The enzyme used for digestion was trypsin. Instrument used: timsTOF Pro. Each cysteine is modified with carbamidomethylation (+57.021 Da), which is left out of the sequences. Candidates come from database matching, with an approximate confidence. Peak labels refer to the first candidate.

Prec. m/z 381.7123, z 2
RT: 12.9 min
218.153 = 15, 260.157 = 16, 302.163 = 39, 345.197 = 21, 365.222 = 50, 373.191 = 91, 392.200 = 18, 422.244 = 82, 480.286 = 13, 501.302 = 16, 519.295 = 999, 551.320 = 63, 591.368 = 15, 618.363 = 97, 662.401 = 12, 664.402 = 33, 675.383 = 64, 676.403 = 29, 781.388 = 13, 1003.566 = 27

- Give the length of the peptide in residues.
  Length: 8 residues.

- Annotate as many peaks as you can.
  y2 218.153, y3 365.222, y4 422.244, y5 519.295, y5²⁺ 260.157, y6 618.363, y7 675.383, PGFA internal 373.191

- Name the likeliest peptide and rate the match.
  SGVPGFAK (0.99)

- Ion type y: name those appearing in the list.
  y2, y3, y4, y5, y6 and y7.

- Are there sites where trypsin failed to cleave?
  No site was missed.

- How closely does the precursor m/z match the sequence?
  The mass error is +3.7 ppm, as the calculated m/z is 381.7109.